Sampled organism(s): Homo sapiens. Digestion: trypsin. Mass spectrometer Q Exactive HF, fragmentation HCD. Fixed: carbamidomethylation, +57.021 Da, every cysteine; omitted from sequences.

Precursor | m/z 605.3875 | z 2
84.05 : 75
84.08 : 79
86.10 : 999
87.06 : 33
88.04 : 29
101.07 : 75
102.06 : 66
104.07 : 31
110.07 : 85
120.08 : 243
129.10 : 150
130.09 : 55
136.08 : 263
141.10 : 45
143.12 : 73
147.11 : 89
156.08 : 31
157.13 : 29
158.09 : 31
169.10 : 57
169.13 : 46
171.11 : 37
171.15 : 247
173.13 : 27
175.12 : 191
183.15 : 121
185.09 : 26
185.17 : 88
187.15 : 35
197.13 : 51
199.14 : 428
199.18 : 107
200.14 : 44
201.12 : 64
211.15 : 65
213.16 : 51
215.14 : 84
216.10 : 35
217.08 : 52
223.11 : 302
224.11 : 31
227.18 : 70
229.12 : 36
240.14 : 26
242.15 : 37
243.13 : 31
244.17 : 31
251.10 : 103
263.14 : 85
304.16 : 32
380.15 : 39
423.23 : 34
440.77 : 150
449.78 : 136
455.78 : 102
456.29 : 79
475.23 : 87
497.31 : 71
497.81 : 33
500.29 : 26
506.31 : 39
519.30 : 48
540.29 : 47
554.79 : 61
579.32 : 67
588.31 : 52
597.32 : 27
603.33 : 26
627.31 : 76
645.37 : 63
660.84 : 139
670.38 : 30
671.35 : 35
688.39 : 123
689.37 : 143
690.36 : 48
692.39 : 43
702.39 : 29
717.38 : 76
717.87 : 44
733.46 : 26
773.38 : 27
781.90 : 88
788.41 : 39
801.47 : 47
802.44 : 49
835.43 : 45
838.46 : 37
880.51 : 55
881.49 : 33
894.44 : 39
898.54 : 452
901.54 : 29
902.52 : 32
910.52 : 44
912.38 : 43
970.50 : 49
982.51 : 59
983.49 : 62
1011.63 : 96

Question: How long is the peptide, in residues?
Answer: 10 residues long.

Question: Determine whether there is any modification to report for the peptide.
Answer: No, none.

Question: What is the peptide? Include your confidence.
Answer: VVLRPRGKER
Certainty: 85%
Not ruled out: VVLPRRGKER (5%)
The order of two neighbouring residues is in doubt.

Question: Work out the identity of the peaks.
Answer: {"84.05": "imm E-H2O", "84.08": "imm K-NH3", "86.10": "imm L/I", "102.06": "imm E", "158.09": "y_1-NH3", "171.15": "a_2", "175.12": "y_1", "199.14": "b_2", "304.16": "y_2", "440.77": "y_7-H2O 2+", "449.78": "y_7 2+", "497.31": "y_8-H2O 2+", "497.81": "y_8-NH3 2+", "506.31": "y_8 2+", "645.37": "y_5", "880.51": "y_7-H2O", "881.49": "y_7-NH3", "898.54": "y_7", "1011.63": "y_8"}